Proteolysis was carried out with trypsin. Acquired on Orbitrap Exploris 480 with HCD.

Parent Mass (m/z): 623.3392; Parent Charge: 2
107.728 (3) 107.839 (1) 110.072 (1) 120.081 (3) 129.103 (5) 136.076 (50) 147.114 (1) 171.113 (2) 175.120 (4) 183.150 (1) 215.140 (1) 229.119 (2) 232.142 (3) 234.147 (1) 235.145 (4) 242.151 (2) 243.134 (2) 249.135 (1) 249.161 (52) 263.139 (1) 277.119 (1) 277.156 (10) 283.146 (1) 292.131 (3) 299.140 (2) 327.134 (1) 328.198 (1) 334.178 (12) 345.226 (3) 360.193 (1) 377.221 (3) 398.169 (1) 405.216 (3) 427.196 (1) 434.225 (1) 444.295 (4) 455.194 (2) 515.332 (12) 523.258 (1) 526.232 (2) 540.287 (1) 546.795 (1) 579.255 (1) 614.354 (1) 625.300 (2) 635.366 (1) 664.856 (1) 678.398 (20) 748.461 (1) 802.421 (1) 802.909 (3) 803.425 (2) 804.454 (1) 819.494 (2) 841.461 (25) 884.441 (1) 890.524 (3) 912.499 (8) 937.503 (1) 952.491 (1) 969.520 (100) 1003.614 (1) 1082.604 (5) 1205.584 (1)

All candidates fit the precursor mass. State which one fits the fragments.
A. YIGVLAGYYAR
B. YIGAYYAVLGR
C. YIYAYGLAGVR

B, that is, YIGAYYAVLGR. In terms of matched b and y ions, the counts are 6 for A, 13 for B and 5 for C.

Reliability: 0.99
Interpreted peaks:
- 175.120: y(1)
- 232.142: y(2)
- 345.226: y(3)
- 444.295: y(4)
- 515.332: y(5)
- 678.398: y(6)
- 841.461: y(7)
- 912.499: y(8)
- 969.520: y(9)
- 1082.604: y(10)
- 277.156: b(2)
- 334.178: b(3)
- 405.216: b(4)
- 328.198: y(3)-NH3
- 952.491: y(9)-NH3
- 249.161: a(2)
- 377.221: a(4)
- 171.113: internal IG
- 242.151: internal IGA
- 292.131: internal GAY
- 299.140: internal YY-CO
- 327.134: internal YY
- 455.194: internal GAYY
- 136.076: immonium Y